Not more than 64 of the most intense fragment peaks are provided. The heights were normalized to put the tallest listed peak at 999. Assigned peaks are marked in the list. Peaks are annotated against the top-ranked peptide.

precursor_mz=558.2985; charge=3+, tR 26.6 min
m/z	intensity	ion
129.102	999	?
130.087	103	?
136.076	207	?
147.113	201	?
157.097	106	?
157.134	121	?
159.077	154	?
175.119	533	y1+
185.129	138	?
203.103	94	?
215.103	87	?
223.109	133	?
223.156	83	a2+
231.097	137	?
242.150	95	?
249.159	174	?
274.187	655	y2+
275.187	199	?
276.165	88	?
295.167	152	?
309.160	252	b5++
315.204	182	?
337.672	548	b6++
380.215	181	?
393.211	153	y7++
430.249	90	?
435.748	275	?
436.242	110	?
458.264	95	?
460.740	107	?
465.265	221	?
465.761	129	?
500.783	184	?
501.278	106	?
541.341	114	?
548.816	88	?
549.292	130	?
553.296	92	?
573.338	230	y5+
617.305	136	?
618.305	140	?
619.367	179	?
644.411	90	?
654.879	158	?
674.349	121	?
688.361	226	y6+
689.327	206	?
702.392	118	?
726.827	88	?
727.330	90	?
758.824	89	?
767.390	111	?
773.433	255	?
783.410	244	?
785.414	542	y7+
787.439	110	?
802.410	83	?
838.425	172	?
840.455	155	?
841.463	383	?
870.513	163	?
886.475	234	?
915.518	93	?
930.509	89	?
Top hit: HLQTHGITPDAVEVR
P(correct): 99%
PTMs: none; Calculated mass: 1671.8693 Da; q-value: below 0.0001; Protein match: Uncharacterized protein (FRAAL2845, Q0RLW4); Location: 130-144; Taxon: Frankia alni; Precursor neutral mass: 1671.874 Da; Residues whose order the peaks leave open: H1-H5, I7-T8, A11-E13

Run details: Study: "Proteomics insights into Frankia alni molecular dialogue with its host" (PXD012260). The sample was prepared from Frankia alni ACN14a. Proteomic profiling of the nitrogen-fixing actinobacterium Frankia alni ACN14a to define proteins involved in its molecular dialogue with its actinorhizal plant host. Recorded for this sample: strain: ACN14a. Proteins were digested with trypsin. Acquired on Q Exactive.